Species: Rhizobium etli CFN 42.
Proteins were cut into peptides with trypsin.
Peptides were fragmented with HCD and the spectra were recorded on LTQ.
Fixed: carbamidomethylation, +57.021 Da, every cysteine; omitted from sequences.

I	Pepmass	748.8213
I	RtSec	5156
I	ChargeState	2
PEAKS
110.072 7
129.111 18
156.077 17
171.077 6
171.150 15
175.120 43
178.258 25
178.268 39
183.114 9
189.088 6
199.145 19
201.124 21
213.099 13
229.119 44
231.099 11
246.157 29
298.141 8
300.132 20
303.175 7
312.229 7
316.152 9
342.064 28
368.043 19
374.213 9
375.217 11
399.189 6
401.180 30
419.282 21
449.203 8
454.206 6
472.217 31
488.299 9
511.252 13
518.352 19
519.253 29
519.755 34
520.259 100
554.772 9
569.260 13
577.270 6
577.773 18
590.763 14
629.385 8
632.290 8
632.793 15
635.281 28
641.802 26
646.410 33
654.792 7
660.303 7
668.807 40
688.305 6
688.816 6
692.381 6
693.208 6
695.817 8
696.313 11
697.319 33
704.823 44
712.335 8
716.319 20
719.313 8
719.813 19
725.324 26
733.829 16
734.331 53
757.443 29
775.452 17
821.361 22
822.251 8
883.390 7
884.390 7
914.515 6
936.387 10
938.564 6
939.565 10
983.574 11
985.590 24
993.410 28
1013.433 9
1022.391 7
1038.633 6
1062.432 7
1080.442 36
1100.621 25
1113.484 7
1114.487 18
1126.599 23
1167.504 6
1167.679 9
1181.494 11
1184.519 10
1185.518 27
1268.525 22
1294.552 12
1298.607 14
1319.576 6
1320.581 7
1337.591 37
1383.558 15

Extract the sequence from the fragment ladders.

The precursor at m/z 748.8213 with charge 2+ has a neutral mass of 1495.628 Da.

y series | from C-terminus | start H2O + H+ (19.018):
y1 156.077: +137.059 = H
y2 213.099: +57.022 = G
y3 300.132: +87.033 = S
y4 401.180: +101.048 = T
y5 472.217: +71.037 = A
y6 635.281: +163.064 = Y
y7 821.361: +186.080 = W
y8 936.387: +115.026 = D
y9 993.410: +57.023 = G
y10 1080.442: +87.032 = S
y11 1181.494: +101.052 = T
y12 1268.525: +87.031 = S
y13 1383.558: +115.033 = D
End of the y ladder to MH+: 113.08 = L/I

b ladder (N-terminus first), start = proton (1.007):
b2 229.119: +228.112 = perhaps D + L/I, or E + V, or M + P (order unknown)
b3 316.152: +87.033 = S

So the match is IDSTSGDWYATSGH, and its mass works out to 1495.622 Da. The masses do not tell L from I, so that choice is not read from the ladders.

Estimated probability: 99%
Assigned peaks:
- 156.077: y1
- 213.099: y2
- 300.132: y3
- 401.180: y4
- 472.217: y5
- 635.281: y6
- 821.361: y7
- 936.387: y8
- 993.410: y9
- 1080.442: y10
- 1181.494: y11
- 1268.525: y12
- 1383.558: y13
- 229.119: b2
- 316.152: b3
- 454.206: y5-H2O
- 1062.432: y10-H2O
- 298.141: b3-H2O
- 399.189: b4-H2O
- 201.124: a2
- 110.072: immonium H